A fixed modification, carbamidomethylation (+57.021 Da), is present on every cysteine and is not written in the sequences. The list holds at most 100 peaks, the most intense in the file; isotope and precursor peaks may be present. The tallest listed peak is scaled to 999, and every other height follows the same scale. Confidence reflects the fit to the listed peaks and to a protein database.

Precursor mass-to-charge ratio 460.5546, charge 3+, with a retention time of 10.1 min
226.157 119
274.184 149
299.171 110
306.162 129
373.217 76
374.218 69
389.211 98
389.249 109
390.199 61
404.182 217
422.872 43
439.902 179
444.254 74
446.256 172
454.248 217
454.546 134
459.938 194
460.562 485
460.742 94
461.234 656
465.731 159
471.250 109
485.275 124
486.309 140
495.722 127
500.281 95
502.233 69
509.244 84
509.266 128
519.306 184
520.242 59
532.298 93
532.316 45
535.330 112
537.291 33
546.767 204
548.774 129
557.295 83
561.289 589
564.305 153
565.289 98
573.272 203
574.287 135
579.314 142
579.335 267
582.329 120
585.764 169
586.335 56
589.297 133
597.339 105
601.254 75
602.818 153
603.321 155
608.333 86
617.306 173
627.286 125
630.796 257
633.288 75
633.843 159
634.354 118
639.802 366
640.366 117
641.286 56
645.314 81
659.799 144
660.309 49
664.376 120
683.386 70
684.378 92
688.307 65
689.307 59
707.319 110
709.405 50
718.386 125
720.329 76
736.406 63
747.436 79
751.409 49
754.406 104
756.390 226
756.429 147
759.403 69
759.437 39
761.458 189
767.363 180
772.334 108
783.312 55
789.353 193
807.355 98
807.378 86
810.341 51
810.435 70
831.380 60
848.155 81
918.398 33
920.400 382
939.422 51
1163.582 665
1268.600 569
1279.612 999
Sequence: TN(+0.98)FREGTEATPR (high, 85%)
Modified residues: deamidation on N2; Error: -4.2 ppm; Cleavages seen: 6 of 11; Neutral mass: 1378.642 Da; Residues the ladder does not order: F3-R4, E5-T7, T10-R12
Fragment ions:
373.22: y3
404.18: b7^2+
444.25: y4
454.55: prec-H2O^3+
502.23: b4-H2O
520.24: b4
630.80: y11-H2O^2+
639.80: y11^2+
688.31: b6-H2O
689.31: b6-H2O iso1
789.35: b7-H2O
807.36: b7
918.40: b8-H2O
1163.58: y10

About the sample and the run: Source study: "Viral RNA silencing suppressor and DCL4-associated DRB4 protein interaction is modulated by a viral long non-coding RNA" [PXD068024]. Organism(s): Nicotiana benthamiana. The sample: material: leaf; treatment: TurboID-EYFP-p14 (bait); extract: streptavidin enrichment of biotinylated proteins; dose: 200 µM biotin; time: 40 h post-infiltration plus 6 h biotin; method: timsTOF Pro 2, DDA. Digestion of the proteins employed trypsin.